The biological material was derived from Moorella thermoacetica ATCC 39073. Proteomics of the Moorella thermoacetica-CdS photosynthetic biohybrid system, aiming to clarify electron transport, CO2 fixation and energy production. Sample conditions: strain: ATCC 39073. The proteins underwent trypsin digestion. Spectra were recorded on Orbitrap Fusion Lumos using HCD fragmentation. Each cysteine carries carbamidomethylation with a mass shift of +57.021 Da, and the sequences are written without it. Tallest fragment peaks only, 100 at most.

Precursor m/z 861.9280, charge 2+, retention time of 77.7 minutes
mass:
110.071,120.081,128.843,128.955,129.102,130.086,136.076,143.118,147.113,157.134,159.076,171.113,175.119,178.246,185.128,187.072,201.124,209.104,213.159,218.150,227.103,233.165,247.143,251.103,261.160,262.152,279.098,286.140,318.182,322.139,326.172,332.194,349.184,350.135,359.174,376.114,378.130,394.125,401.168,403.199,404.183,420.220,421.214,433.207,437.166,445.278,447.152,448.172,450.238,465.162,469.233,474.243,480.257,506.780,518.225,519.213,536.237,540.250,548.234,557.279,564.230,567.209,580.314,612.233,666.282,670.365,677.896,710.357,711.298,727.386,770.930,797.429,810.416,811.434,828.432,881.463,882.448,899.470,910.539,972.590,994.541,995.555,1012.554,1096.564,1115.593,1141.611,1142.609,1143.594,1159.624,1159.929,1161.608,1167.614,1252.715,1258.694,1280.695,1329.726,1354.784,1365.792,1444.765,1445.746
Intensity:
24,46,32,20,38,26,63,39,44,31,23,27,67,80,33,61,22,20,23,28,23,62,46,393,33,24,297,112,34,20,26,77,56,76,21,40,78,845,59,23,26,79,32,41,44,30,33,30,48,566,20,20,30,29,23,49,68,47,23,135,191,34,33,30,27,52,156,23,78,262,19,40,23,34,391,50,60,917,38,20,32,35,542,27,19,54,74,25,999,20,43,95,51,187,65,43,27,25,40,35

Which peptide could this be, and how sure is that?
1. DYDAVFIATGLHASSR	near certain, 99%

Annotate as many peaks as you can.
Imm-H = 110.071, Imm-F = 120.081, Imm-Y = 136.076, internal AV-CO = 143.118, internal IA-CO = 157.134, internal TG = 159.076, internal AV = 171.113, y_1 = 175.119, internal IA = 185.128, internal DA = 187.072, internal HA = 209.104, internal FI-CO = 233.165, internal VF = 247.143, a_2 = 251.103, internal FI = 261.160, y_2 = 262.152, b_2 = 279.098, internal DAV = 286.140, internal AVF = 318.182, internal FIA = 332.194, y_3 = 349.184, internal YDA = 350.135, b_3-H2O = 376.114, b_3 = 394.125, y_4 = 420.220, internal DAVF = 433.207, a_4 = 437.166, b_4-H2O = 447.152, y_9++ = 450.238, b_4 = 465.162, y_10++ = 506.780, a_5 = 536.237, y_5-NH3 = 540.250, y_5 = 557.279, b_5 = 564.230, y_11++ = 580.314, y_6 = 670.365, y_7-NH3 = 710.357, b_6 = 711.298, y_7 = 727.386, y_8-H2O = 810.416, y_8 = 828.432, y_9-H2O = 881.463, y_9-NH3 = 882.448, y_9 = 899.470, y_10-H2O = 994.541, y_10 = 1012.554, y_11-H2O = 1141.611, y_11-H2O 13C = 1142.609, y_11 = 1159.624, y_12 = 1258.694, y_13 = 1329.726, y_14 = 1444.765

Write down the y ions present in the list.
y1, y2, y3, y4, y5, y6, y7, y8, y9, y10, y11, y12, y13 and y14.

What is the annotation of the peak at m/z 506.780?
The ion observed at m/z 506.780 is y_10++. It represents the last 10 residues (IATGLHASSR), charge 2+.

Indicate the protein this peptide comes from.
NADP(+)-dependent formate dehydrogenase subunit beta (fdhB, P77907), residues 392 to 407; number of other genes with the same peptide: 2.